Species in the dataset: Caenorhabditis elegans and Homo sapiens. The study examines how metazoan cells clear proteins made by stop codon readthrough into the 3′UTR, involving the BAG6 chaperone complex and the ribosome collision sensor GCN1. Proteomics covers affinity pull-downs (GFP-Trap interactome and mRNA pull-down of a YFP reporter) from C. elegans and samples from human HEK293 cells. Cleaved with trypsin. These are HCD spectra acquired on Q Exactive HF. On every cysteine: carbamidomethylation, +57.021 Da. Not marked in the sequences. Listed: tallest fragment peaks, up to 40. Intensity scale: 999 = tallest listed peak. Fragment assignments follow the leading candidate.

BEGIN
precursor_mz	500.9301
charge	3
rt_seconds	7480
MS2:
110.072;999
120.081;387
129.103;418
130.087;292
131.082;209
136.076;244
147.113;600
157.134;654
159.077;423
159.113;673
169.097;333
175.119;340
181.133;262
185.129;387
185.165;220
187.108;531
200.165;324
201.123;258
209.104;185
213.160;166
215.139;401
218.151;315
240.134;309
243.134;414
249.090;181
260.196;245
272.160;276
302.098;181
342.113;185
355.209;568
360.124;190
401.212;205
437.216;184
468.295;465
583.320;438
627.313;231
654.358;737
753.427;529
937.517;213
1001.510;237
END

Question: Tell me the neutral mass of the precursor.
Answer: 1499.768 Da, the result of (m/z minus 1.00728) times 3.

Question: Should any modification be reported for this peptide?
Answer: Yes. Modification(s): oxidation on M7.

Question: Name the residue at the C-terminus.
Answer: K, that is, lysine.

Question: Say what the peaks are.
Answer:
ion	m/z
y1 +K	147.113
y2 +A	218.151
y3 +H	355.209
y4 +L	468.295
y5 +D	583.320
y6 +A	654.358
y7 +V	753.427
y9 +TM[Oxidation]	1001.510
b2 +VS	187.108
y1-18	129.103
y1-17	130.087
y2-17	201.123
y9-64	937.517
b2-18	169.097
b3-18	240.134
a2	159.113
internal-SA-28	131.082
internal-AL-28	157.134
internal-SA	159.077
internal-AL	185.129
internal-HA	209.104
internal-LE-28	215.139
internal-LE	243.134
internal-TM[Oxidation]	249.090
internal-SAL	272.160
internal-ADLH	437.216
immonium H	110.072

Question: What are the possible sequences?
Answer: VSALETM[Oxidation]VADLHAK
How sure: 99%